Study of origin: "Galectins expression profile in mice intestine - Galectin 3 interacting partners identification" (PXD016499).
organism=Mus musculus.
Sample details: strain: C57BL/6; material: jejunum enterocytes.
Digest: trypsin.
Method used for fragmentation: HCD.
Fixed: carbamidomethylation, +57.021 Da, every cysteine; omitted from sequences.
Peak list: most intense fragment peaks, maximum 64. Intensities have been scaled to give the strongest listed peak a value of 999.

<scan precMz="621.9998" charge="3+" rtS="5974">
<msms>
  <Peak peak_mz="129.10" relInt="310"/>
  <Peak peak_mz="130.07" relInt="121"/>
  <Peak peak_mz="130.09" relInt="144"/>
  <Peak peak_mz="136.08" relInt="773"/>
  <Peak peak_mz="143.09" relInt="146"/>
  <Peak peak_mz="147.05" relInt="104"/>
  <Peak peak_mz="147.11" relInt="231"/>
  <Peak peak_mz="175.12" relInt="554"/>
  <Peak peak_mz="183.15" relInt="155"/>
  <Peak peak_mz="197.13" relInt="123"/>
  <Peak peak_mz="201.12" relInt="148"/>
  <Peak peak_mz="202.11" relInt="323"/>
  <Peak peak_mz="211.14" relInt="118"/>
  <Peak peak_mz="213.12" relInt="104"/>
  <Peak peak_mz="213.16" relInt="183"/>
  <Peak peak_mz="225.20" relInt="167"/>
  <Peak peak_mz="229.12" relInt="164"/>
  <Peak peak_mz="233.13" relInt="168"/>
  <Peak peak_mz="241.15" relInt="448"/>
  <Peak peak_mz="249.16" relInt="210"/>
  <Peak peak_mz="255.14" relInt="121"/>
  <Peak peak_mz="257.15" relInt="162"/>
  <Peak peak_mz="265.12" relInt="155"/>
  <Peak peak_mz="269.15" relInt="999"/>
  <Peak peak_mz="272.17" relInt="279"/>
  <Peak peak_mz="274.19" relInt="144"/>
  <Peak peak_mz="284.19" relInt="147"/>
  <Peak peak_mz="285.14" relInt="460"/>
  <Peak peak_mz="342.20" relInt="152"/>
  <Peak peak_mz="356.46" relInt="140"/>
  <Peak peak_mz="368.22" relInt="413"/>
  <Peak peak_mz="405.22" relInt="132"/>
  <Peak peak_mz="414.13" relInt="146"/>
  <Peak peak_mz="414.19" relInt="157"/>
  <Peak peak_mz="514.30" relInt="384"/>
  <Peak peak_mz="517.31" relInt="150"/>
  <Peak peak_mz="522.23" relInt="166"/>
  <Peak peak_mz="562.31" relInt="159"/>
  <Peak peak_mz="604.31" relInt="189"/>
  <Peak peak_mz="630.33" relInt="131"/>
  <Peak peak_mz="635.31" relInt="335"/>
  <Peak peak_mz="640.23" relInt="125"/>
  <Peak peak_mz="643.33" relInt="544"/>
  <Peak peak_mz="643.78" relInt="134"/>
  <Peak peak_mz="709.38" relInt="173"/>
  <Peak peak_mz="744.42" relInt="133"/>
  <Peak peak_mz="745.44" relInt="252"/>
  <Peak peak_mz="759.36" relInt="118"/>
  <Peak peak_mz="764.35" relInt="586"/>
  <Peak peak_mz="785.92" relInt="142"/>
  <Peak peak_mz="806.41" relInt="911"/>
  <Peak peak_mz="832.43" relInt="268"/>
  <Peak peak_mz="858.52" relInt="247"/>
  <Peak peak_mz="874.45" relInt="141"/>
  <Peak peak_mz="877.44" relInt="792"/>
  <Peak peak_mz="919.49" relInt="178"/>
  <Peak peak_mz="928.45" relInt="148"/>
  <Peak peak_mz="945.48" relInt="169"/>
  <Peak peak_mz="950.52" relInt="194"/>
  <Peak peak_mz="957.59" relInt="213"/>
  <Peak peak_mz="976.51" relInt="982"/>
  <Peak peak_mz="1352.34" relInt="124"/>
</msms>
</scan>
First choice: YIQQALDILYEELPR
Confidence in the match: 0.99
Modified residues: none | Chemical formula: C86H134N20O26 | Calculated mass: 1862.9778 Da | Precursor mass error: -0.1 ppm | Intensity explained: 26% | Bonds covered: 7 of 14 | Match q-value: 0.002 | Protein: Phospholipase B1, membrane-associated (Plb1, Q3TTY0) | Residues: 1235-1249 | Protein's organism: Mus musculus
Peak annotations: y1 (175.12), y2 (272.17), y4 (514.30), y5 (643.33), y6 (806.41), y7 (919.49), b5 (604.31), y2-NH3 (255.14), a2 (249.16), int LDI (342.20), immonium Y (136.08)